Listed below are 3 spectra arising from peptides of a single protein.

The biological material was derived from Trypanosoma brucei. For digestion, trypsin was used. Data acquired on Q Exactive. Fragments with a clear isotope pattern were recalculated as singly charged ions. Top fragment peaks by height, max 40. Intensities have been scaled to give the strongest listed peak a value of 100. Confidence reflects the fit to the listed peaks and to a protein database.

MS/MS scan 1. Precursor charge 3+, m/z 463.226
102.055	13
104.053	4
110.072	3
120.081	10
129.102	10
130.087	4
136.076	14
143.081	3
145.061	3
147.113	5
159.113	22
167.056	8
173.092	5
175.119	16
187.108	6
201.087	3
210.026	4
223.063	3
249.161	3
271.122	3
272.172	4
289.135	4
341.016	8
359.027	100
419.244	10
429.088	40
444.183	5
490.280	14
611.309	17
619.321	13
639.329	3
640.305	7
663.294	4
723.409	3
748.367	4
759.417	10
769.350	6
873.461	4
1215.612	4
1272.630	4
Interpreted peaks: 102.055 immonium E, 104.053 immonium M, 145.061 a2, 175.119 y1, 271.122 b5 2+, 289.135 y2-NH3, 419.244 y3, 444.183 b4, 490.280 y4, 619.321 y5, 640.305 b6, 748.367 y6, 769.350 b7, 1215.612 y10, 1272.630 y11
Likeliest peptide: DGDRPVEEALMR
Chance of being right: 99%
Lower-ranked matches: none in contention

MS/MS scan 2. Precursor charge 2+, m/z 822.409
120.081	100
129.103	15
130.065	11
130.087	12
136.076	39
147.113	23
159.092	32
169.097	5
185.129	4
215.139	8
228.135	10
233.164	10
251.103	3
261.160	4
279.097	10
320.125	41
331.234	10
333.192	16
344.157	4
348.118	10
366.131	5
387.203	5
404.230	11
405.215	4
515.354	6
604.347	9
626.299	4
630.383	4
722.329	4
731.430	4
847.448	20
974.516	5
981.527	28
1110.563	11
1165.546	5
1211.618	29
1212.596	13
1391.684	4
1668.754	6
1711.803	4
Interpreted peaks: 120.081 immonium F, 129.103 y1-H2O, 130.087 y1-NH3, 136.076 immonium Y, 147.113 y1, 185.129 int AL, 215.139 int IT, 233.164 int FI-CO, 251.103 int SY, 261.160 int FI, 320.125 b3, 331.234 y3, 515.354 y5, 630.383 y6, 731.430 y7, 981.527 y9, 1110.563 y10, 1211.618 y11
Likeliest peptide: GDFITESYTDALAIK
Chance of being right: 99%
Lower-ranked matches: none in contention

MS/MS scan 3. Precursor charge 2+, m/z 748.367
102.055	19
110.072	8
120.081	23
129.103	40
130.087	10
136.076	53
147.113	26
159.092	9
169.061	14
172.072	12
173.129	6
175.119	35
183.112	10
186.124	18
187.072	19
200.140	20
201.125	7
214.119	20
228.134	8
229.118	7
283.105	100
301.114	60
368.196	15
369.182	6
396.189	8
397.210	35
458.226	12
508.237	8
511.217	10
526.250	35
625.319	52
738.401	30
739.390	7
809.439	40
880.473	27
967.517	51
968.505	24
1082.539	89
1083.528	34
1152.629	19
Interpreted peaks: 102.055 a1, 129.103 y1-H2O, 130.087 y1-NH3, 136.076 immonium Y, 147.113 y1, 169.061 b2-H2O, 172.072 int GN, 187.072 b2, 200.140 int NL-CO, 201.125 int LD-CO, 228.134 int NL, 229.118 int LD, 283.105 b3-H2O, 301.114 b3, 396.189 b4-H2O, 397.210 y3, 508.237 y4-H2O, 511.217 b5-H2O, 526.250 y4, 625.319 y5, 738.401 y6, 809.439 y7, 880.473 y8, 967.517 y9, 1082.539 y10
Likeliest peptide: EGNLDSAAIVESYK
Chance of being right: 99%
Lower-ranked matches: none in contention

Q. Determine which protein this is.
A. JAB1/MPN/MOV34 metalloenzyme domain-containing protein (Tb03.30P12.280, Q57ZE3).

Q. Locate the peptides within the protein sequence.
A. DGDRPVEEALMR (200-211), EGNLDSAAIVESYK (235-248), GDFITESYTDALAIK (261-275).

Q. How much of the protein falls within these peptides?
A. Coverage 13% (41/318 residues).